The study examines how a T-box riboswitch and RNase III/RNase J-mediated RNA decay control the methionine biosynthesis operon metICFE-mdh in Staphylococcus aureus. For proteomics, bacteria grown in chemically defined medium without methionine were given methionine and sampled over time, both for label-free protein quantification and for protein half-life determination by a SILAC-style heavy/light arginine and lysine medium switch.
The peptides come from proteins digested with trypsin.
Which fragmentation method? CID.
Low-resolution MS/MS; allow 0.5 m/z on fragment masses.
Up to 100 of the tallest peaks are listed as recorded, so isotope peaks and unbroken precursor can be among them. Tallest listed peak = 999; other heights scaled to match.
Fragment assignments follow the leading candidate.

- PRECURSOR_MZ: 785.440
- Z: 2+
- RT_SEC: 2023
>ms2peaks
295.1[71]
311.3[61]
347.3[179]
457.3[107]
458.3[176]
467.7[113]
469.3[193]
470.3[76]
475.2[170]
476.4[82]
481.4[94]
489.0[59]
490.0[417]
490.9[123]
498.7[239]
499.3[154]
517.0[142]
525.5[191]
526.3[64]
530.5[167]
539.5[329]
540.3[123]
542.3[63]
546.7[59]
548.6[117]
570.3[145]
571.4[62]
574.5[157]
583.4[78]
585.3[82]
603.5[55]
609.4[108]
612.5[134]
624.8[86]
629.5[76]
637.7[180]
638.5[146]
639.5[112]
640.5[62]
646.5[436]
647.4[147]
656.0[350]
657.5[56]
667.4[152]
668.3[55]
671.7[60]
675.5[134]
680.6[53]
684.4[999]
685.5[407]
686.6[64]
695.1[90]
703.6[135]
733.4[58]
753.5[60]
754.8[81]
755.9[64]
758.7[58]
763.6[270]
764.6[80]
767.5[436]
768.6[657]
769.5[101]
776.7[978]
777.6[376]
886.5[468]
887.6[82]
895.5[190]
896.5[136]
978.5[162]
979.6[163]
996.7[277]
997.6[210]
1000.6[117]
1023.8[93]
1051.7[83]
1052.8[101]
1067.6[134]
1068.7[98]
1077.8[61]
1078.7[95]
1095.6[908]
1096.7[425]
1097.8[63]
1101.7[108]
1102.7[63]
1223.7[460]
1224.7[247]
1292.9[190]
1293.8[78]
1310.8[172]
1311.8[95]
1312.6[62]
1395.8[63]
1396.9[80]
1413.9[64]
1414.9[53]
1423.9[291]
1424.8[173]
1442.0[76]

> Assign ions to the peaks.
347.3 y3 | 457.3 y4-H2O | 458.3 y4-NH3 | 469.3 b4 | 470.3 b4 isotope | 475.2 y4 | 570.3 b5 | 571.4 b5 isotope | 574.5 y5 | 612.5 b11++ | 656.0 b12++ | 657.5 y6-H2O | 667.4 b6-NH3 | 668.3 b6-NH3 isotope | 675.5 y6 | 684.4 b6 | 685.5 b6 isotope | 753.5 a7 | 776.7 precursor-H2O++ | 886.5 y8 | 887.6 y8 isotope | 895.5 b8 | 896.5 b8 isotope | 978.5 b9-H2O | 979.6 b9-NH3 | 996.7 b9 | 997.6 b9 isotope | 1000.6 y9 | 1067.6 a10 | 1078.7 b10-NH3 | 1095.6 b10 | 1096.7 b10 isotope | 1101.7 y10 | 1102.7 y10 isotope | 1223.7 b11 | 1224.7 b11 isotope | 1310.8 b12 | 1311.8 b12 isotope | 1396.9 y13-NH3 | 1413.9 y13 | 1414.9 y13 isotope | 1423.9 b13 | 1424.8 b13 isotope

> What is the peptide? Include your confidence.
RQAITNPNTVQSIK, 0.99

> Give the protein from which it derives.
Chaperone protein DnaK (dnaK, A6QHC3), residues 55 to 68.

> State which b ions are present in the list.
b4, b5, b6, b8, b9, b10, b11, b12 and b13.

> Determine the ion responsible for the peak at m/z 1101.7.
Peak at m/z 1101.7, assigned y10: the last 10 residues (TNPNTVQSIK), charge 1+.

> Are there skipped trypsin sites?
Yes; the enzyme missed 1, after R1.